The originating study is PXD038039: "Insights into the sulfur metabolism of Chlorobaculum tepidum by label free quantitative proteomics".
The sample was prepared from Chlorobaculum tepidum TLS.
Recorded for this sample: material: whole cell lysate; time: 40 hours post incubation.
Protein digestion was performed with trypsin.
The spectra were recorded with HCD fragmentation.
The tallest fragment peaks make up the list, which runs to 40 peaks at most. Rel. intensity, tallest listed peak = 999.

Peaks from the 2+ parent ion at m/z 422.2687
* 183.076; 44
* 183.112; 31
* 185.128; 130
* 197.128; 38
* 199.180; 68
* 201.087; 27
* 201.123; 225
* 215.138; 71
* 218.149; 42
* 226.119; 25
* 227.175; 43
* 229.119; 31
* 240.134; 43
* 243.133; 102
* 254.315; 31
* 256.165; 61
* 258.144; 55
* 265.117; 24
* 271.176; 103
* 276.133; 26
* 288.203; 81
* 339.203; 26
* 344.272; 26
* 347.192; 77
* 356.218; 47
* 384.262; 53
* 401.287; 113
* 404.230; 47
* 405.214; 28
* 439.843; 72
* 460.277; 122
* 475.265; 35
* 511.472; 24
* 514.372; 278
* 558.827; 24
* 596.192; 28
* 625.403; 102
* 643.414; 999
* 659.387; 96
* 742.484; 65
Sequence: TVELLLR
Confidence in the match: near certain, 99%
Modifications: none; Molecular formula: C38H70N10O11; Error: +0.3 ppm; Matched intensity: 68%; Backbone bonds with an ion: 5 of 6; Protein match: Lycopene cyclase, putative (CT0180, Q8KFZ0); Residues: 479-485; Precursor neutral mass: 842.523 Da
Fragment ions:
643.414 → y5
514.372 → y4
201.123 → b2
401.287 → y3
271.176 → y2-NH3
625.403 → y5-H2O
243.133 → int. EL
288.203 → y2
215.138 → int. EL-CO
199.180 → int. LL-CO
742.484 → y6
384.262 → y3-NH3
356.218 → int. ELL
227.175 → int. LL
229.119 → int. VE
183.112 → b2-H2O